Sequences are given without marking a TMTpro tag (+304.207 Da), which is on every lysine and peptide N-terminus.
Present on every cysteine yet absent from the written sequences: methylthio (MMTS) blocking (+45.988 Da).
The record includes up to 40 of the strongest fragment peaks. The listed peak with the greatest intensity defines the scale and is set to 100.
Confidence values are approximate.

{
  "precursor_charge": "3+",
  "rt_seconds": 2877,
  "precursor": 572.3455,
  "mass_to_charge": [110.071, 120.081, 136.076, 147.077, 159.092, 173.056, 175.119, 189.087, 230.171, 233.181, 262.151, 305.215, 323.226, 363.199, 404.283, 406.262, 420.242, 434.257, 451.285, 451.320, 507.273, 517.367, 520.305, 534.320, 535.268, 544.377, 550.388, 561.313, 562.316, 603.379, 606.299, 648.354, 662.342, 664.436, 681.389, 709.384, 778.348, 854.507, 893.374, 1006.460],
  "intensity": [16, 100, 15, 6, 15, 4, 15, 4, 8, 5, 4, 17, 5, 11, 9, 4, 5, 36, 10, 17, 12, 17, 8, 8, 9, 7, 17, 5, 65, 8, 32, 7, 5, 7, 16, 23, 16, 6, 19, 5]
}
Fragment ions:
m/z 451.320: y1
m/z 550.388: y2
m/z 404.283: b1
m/z 517.367: b2
m/z 664.436: b3
m/z 120.081: Imm-F
m/z 305.215: cleaved tag
ID: VLFSSNGGVVK
Reliability: 99%
PTMs: only the fixed ones
Explained intensity: 31%
Protein match: Polypyrimidine tract-binding protein 1 (PTBP1, P26599)
Protein positions: 498-508
Protein's organism: Homo sapiens
Precursor neutral mass: 1714.015 Da
Residues whose order the peaks leave open: S4-V9

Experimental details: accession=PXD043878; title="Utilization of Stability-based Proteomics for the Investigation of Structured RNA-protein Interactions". Sample organism: Homo sapiens. Sample conditions: strain: LNCaP; material: nuclear lysate. For digestion, trypsin was used. MS/MS on Orbitrap Exploris 480, fragmentation by HCD.